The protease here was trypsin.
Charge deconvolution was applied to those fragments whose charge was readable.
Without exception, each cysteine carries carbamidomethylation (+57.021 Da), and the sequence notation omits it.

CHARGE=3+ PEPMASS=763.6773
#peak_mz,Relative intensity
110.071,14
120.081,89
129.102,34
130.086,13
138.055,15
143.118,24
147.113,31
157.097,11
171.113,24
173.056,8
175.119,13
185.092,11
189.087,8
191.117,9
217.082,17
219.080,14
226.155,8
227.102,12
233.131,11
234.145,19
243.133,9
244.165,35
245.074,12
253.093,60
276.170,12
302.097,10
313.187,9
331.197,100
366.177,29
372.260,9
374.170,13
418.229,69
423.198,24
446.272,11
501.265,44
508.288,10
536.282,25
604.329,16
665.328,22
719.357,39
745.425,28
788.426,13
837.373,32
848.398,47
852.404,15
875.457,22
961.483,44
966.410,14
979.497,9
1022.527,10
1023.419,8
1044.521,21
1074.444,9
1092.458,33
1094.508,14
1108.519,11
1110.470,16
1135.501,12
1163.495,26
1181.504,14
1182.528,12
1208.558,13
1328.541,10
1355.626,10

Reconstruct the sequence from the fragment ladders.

The neutral mass calculated from the precursor m/z 763.6773 and charge 3+ is 2288.010 Da.

For the y series, read from the C-terminus and start from water plus a proton (19.018):
y1 147.113: +128.095 = K
y2 234.145: +87.032 = S
y3 331.197: +97.052 = P
y4 418.229: +87.032 = S
y6 604.329: +186.100 = a gap that fits S + V (order open)
y7 719.357: +115.028 = D
y8 848.398: +129.041 = E
y9 961.483: +113.085 = L/I
y10 1108.519: +147.036 = M(+15.99)
Final y -> MH+: 1180.50 = a gap of unknown composition

b series | from N-terminus | start H+ (1.007):
b2 253.093: +252.086 = a gap that fits D + H (order open)
b3 366.177: +113.084 = L/I
b4 423.198: +57.021 = G
b5 536.282: +113.084 = L/I
b6 665.328: +129.046 = E
b8 837.373: +172.045 = a gap that fits D + G (order open)
b9 966.410: +129.037 = E
b11 1110.470: +144.060 = a gap that fits G + S (order open)
b12 1181.504: +71.034 = A
b13 1328.541: +147.037 = M(+15.99)

Partial sequence: {252.086}LGLE{172.045}E{144.060}AM(ox)LED{186.100}SPSK. Read L as L or I.

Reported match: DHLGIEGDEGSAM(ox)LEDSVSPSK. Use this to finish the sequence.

Gap 252.086 -> DH (252.086)
Gap 172.045 -> GD (172.048)
Gap 144.060 -> GS (144.053)
Gap 186.100 -> SV (186.100)
Total: 2288.011 Da calculated, 2288.010 Da from the precursor.

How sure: 0.99
Interpreted peaks:
mz,ion
331.20,y3
418.23,y4
253.09,b2
848.40,y8
961.48,y9
719.36,y7
129.10,y1-H2O
1092.46,b11-H2O
837.37,b8
147.11,y1
366.18,b3
1163.50,b12-H2O
536.28,b5
143.12,internal-LG-CO
171.11,internal-LG
423.20,b4
665.33,b6
1044.52,y10-CH4SO
234.15,y2
217.08,internal-DE-CO
604.33,y6
1110.47,b11
110.07,H immonium
1181.50,b12
966.41,b9
219.08,internal-AM(ox)
130.09,y1-NH3
245.07,internal-DE
185.09,internal-SP
1108.52,y10
157.10,y3-H2O(2+)
302.10,internal-EGD
1328.54,b13
508.29,a5
243.13,internal-IE
313.19,y3-H2O
173.06,internal-GD